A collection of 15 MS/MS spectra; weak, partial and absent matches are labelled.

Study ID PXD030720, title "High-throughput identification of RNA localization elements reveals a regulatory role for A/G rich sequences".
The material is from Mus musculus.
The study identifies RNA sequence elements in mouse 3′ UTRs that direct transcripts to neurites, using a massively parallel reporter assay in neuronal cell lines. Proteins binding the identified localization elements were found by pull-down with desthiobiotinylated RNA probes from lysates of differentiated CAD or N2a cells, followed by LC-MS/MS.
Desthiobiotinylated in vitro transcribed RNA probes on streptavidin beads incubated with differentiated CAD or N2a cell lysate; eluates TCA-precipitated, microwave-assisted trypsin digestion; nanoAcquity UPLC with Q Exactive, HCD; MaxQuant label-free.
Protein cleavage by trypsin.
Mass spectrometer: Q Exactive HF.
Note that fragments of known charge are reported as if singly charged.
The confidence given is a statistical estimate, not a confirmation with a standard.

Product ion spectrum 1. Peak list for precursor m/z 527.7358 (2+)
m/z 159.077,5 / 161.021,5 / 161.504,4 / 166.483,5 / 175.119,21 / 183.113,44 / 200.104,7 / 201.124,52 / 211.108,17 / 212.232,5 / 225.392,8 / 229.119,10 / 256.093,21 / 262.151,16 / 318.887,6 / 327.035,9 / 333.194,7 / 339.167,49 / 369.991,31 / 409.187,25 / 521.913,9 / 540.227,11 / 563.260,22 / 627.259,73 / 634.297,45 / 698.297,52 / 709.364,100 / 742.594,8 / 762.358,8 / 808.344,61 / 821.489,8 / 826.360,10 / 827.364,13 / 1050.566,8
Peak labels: 175.119 = y1, 262.151 = y2, 409.187 = y3, 540.227 = y4, 627.259 = y5, 698.297 = y6, 826.360 = y7, 229.119 = b2, 563.260 = y5-CH4SO, 634.297 = y6-CH4SO, 762.358 = y7-CH4SO, 808.344 = y7-H2O, 211.108 = b2-H2O, 339.167 = b3-H2O, 201.124 = a2, 159.077 = int. AS, 200.104 = int. QA
Putative peptide: EVQASMM(ox)SR
How sure: 95%
Other contenders: n/a
Mass error: -1.2 ppm
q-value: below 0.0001
Protein's organism: Mus musculus

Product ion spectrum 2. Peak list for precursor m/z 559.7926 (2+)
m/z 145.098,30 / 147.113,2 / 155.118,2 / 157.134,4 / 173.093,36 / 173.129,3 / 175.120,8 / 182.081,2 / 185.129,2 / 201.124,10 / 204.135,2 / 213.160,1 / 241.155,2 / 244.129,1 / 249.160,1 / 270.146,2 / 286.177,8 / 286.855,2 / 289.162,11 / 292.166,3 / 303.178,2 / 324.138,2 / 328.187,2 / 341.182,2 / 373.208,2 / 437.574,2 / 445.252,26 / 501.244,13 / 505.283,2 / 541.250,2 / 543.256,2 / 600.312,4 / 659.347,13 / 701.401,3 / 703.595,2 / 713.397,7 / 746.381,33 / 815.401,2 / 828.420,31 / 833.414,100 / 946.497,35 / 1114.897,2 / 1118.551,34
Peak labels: 175.120 = y1, 303.178 = y2, 445.252 = y4, 659.347 = y6, 746.381 = y7, 833.414 = y8, 946.497 = y9, 173.093 = b2, 286.177 = b3, 373.208 = b4, 543.256 = y5-NH3, 815.401 = y8-H2O, 145.098 = a2, 157.134 = int. AL-CO, 173.129 = int. LS-CO, 185.129 = int. AL, 201.124 = int. LS
Putative peptide: TALSSVDAAQR
How sure: 99%
Other contenders: n/a
Mass error: -1.9 ppm
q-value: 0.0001
Protein's organism: Mus musculus

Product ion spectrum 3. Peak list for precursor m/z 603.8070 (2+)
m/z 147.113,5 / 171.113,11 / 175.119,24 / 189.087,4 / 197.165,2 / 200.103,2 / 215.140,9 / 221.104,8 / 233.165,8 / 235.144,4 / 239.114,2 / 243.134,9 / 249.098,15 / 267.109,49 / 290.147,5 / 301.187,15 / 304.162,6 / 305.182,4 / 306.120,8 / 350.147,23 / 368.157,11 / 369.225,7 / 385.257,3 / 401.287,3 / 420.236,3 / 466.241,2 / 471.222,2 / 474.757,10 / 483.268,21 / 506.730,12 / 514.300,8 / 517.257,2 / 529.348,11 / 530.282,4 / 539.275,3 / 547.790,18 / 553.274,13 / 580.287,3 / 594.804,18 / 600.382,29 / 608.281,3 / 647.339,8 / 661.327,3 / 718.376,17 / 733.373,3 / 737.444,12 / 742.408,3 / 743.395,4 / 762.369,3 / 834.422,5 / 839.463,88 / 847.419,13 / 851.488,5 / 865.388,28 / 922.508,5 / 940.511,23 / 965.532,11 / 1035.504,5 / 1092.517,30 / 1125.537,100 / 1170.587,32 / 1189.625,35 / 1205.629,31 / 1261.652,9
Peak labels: 175.119 = y1, 385.257 = y3, 514.300 = y4, 742.408 = y6, 839.463 = y7, 420.236 = y7++, 940.511 = y8, 267.109 = b2, 368.157 = b3, 922.508 = y8-H2O, 530.282 = y9-H2O++, 249.098 = b2-H2O, 350.147 = b3-H2O, 239.114 = a2, 594.804 = precursor-H2O++
Putative peptide: EHTPVEEPLR
How sure: 99%
Other contenders: n/a
Mass error: -3.8 ppm
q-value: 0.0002
Protein's organism: Mus musculus

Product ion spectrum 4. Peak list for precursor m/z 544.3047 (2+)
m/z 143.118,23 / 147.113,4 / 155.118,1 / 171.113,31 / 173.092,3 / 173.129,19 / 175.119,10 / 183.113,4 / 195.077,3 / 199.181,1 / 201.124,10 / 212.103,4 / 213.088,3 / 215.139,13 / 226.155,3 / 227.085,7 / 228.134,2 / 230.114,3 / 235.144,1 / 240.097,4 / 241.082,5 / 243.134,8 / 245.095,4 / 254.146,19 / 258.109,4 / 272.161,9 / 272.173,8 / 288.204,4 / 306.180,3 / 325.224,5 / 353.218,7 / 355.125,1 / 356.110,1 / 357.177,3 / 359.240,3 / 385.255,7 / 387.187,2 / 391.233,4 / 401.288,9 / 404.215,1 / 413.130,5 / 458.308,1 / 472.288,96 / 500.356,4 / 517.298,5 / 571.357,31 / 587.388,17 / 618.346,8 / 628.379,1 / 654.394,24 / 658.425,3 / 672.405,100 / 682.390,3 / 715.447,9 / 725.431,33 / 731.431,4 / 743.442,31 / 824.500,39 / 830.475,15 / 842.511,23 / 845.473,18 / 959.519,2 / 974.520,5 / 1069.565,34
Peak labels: 147.113 = y1, 404.215 = y3, 517.298 = y4, 618.346 = y5, 731.431 = y6, 845.473 = y7, 974.520 = y8, 243.134 = b2, 357.177 = b3, 387.187 = y3-NH3, 215.139 = a2
Putative peptide: LENLTLQEK
How sure: 90%
Other contenders: n/a
Mass error: +2.5 ppm
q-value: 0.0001
Protein's organism: Mus musculus

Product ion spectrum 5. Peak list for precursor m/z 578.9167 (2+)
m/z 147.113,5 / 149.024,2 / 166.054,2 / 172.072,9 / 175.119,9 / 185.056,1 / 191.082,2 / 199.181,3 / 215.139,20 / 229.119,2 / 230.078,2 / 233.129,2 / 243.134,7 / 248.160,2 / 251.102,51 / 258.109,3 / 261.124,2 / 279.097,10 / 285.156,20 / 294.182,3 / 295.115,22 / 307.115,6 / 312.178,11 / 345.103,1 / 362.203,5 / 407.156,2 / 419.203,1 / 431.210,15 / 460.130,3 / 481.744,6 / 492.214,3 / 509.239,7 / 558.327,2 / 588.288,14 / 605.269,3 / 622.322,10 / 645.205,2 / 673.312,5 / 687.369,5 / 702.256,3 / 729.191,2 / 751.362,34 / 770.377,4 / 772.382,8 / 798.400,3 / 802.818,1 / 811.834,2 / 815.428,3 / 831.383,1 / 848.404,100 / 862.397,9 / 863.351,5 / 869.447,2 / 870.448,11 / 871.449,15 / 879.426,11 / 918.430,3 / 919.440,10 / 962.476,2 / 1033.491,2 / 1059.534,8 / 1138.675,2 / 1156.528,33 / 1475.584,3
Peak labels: no assignments
Putative peptide: no reliable match

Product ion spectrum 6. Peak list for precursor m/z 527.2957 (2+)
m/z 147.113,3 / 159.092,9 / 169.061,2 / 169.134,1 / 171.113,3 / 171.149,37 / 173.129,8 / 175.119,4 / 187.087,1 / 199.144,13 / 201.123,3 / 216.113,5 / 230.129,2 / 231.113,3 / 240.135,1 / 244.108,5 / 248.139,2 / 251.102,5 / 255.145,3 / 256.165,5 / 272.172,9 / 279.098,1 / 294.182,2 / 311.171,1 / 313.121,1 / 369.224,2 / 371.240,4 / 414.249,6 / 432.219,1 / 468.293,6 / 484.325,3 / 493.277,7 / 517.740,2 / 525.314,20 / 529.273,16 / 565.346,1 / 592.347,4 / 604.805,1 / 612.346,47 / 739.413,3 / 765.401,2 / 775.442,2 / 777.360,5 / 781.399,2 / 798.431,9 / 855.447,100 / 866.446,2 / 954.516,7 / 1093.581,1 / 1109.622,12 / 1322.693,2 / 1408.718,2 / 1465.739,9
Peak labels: 175.119 = y1, 272.172 = y2, 371.240 = y3, 468.293 = y4, 525.314 = y5, 612.346 = y6, 798.431 = y7, 855.447 = y8, 954.516 = y9, 199.144 = b2, 256.165 = b3, 529.273 = b5, 255.145 = y2-NH3, 781.399 = y7-NH3, 171.149 = a2, 216.113 = int. GW-CO, 244.108 = int. GW, 294.182 = int. PVP, 159.092 = W immonium
Putative peptide: VVGWSGPVPR
How sure: 90%
Other contenders: n/a
Mass error: +0.1 ppm

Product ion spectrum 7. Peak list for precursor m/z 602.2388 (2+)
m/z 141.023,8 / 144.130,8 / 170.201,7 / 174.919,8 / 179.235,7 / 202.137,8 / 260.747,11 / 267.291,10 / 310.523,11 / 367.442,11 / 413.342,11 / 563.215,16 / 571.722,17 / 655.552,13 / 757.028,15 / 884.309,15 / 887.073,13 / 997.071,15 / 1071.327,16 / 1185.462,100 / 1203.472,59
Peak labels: no assignments
Putative peptide: unidentified

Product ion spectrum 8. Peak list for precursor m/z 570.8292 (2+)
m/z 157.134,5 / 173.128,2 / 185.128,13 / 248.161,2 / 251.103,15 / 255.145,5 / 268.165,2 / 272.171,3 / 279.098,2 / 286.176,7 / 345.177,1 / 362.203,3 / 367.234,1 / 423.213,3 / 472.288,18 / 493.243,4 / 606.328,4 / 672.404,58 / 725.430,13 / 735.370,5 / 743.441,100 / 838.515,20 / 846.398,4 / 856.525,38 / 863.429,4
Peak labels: no assignments
Putative peptide: unknown

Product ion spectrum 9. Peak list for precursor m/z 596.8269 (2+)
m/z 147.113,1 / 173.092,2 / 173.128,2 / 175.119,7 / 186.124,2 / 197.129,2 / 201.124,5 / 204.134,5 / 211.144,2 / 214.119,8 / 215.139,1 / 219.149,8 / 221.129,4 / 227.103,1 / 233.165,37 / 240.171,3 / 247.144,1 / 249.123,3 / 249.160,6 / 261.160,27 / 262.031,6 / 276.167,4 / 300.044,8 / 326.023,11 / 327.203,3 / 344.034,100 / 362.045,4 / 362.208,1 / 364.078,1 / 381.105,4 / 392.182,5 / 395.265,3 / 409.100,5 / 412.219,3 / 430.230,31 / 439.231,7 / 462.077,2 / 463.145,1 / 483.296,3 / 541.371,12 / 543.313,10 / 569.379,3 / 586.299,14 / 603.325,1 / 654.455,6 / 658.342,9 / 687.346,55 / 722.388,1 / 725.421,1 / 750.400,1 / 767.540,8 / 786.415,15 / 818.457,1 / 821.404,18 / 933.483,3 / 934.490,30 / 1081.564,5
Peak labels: no assignments
Putative peptide: unidentified

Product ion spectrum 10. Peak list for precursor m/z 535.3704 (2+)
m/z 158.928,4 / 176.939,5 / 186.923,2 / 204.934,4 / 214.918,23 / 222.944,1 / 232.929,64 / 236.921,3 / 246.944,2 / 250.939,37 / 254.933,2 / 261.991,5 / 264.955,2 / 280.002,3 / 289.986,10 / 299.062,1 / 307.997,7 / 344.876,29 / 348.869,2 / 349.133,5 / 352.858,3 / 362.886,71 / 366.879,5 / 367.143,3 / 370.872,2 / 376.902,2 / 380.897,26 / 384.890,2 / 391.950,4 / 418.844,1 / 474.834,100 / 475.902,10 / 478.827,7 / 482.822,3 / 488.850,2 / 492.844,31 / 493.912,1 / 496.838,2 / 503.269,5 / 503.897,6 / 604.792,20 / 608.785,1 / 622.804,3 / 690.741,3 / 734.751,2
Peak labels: no assignments
Putative peptide: no reliable match

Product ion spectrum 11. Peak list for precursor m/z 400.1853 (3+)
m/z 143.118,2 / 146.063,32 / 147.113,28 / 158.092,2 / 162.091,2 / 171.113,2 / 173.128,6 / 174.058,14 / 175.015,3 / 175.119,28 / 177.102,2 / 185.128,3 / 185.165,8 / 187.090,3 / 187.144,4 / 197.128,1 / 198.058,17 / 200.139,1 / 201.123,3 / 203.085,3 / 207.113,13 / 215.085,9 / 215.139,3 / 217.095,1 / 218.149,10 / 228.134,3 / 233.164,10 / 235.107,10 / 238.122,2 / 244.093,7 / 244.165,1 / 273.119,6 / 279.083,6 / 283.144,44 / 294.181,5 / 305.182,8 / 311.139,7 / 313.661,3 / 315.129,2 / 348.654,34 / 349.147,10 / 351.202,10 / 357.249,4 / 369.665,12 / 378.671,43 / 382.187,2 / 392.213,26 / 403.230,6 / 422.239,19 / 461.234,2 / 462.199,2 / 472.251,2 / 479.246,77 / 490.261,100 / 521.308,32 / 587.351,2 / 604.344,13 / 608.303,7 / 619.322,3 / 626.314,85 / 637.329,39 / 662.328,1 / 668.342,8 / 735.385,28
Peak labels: no assignments
Putative peptide: no peptide assigned

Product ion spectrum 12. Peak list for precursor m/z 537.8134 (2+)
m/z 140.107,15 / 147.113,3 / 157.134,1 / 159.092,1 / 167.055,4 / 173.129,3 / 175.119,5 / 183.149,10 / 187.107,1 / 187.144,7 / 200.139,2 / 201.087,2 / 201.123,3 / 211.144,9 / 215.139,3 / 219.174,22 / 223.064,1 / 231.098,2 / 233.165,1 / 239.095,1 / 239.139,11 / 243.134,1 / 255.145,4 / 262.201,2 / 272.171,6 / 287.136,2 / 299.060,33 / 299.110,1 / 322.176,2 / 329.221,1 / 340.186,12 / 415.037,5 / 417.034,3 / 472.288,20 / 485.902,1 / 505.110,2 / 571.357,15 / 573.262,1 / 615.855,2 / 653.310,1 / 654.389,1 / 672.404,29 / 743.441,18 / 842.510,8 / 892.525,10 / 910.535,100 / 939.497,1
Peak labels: no assignments
Putative peptide: unknown

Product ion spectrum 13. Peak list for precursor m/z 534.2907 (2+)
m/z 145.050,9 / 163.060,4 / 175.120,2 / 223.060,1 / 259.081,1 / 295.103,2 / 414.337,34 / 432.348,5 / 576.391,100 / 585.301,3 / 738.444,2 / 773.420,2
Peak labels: no assignments
Putative peptide: no reliable match

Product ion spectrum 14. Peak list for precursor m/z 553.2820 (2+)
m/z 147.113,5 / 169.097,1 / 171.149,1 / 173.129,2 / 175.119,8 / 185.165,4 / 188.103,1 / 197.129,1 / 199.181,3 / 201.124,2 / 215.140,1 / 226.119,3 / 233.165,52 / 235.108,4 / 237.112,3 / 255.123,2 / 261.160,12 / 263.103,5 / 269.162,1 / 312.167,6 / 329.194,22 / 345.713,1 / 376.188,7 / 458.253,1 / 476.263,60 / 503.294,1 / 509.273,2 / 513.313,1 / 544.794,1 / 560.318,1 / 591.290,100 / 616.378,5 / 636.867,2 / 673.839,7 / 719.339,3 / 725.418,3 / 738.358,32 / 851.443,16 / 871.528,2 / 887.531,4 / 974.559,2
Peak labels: no assignments
Putative peptide: no reliable match

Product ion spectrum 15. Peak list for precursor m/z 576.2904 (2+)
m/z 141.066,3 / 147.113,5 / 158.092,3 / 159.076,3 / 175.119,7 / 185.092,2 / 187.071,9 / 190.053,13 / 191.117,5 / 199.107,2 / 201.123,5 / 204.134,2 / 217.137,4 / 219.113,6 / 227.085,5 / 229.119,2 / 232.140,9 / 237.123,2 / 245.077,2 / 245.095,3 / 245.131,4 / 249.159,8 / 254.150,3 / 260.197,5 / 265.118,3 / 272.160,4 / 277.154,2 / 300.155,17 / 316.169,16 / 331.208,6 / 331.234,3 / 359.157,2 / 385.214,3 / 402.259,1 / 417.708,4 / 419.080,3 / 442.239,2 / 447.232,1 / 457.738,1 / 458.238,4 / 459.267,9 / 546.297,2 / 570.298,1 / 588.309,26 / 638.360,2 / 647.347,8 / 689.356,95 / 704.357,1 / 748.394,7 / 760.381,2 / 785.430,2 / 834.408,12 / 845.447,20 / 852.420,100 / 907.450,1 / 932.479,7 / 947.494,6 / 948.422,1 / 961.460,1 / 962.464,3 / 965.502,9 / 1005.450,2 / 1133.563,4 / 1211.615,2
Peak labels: no assignments
Putative peptide: no reliable match